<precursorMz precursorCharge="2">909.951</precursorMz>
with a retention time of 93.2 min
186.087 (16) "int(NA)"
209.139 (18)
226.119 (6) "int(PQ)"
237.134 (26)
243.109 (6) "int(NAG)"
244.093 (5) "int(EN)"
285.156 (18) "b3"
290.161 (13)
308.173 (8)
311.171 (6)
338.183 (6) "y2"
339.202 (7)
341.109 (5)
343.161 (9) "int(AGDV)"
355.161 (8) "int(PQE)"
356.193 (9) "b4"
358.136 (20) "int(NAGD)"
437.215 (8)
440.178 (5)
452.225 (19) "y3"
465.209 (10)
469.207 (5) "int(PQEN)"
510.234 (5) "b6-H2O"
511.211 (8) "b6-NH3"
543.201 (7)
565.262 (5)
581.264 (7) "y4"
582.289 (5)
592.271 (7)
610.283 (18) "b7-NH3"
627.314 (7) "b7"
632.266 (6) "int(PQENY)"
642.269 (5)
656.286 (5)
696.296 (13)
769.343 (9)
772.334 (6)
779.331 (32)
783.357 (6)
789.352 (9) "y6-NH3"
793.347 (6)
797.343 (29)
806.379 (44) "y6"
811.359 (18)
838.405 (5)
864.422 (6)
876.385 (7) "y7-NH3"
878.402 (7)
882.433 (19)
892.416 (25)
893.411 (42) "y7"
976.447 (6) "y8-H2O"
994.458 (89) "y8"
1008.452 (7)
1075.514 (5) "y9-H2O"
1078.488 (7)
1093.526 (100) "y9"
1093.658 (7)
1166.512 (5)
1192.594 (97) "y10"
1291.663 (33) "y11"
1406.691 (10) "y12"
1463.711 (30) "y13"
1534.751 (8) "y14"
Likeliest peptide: GLNAGDVVVTSPQENYR - confident
Molecular formula: C77H123N23O28
Monoisotopic mass: 1817.8908 Da
Share of listed intensity explained: 66%
Backbone bonds with an ion: 12 of 16
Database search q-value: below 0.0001
Taxon: Chlorobaculum tepidum
Precursor neutral mass: 1817.887 Da
Residues the ladder does not order: G1-N3, P12-Q13, Y16-R17

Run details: The sample was sourced from Chlorobaculum tepidum TLS. Recorded for this sample: material: whole cell lysate; time: 20 hours post incubation. Digestion of the proteins employed trypsin. The technique used to fragment the peptides was HCD.